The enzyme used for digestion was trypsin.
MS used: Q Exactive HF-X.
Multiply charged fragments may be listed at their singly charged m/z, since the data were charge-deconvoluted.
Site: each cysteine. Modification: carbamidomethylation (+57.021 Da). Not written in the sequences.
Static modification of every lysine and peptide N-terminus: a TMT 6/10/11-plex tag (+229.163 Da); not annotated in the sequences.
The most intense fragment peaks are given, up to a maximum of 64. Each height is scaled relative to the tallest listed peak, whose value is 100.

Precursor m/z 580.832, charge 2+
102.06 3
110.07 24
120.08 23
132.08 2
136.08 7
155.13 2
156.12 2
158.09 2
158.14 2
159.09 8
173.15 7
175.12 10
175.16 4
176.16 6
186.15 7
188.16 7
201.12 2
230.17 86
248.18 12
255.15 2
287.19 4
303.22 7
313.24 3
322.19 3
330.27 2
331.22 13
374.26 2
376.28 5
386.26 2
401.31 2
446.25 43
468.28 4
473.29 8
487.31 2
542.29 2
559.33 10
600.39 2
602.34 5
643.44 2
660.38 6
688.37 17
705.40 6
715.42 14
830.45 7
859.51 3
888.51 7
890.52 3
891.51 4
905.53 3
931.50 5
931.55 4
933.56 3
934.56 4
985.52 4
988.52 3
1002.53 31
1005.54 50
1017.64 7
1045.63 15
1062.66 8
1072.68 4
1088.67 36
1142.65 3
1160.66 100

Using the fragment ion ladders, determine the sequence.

Precursor: m/z 580.832; charge: 2+; neutral mass: 1159.649 Da.

Reading from the C-terminal end, the y series starts at water plus a proton (19.018):
y1 175.12: +156.10 = R
y2 331.22: +156.10 = R
y3 446.25: +115.03 = D
y4 559.33: +113.08 = L/I
y5 660.38: +101.05 = T
From the final y ion to the full peptide (MH+): 500.28 = a mass that would fit D + R, after taking off the terminal +229.16

b fragments, read from the N-terminus, starting with one proton (1.007):
b1 287.19: +286.18 = G with the terminal +229.16
b 602.34: +315.15 = a gap, not read here
b 715.42: +113.08 = L/I
b 830.45: +115.03 = D
From the last b ion to the whole peptide (MH+, less water): 312.20 = possibly R + R

Across the two ladders, b 287.19 to the complement of y 660.38: 214.09 = a mass that would fit D + V

Sequence with mass gaps: G<gap 214.09>TLDRR. Mass does not tell L from I, so L stands for either.

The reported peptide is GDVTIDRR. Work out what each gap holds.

DV accounts for the 214.09 gap (calc. 214.095).
The whole peptide comes to 1159.651 Da, against 1159.649 measured.

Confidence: confident
Peaks accounted for:
175.12	y1+
331.22	y2+
446.25	y3+
559.33	y4+
660.38	y5+
287.19	b1+
602.34	b4+
715.42	b5+
830.45	b6+
158.09	y1-NH3+
473.29	a3+
1160.66	p+
230.17	whole tag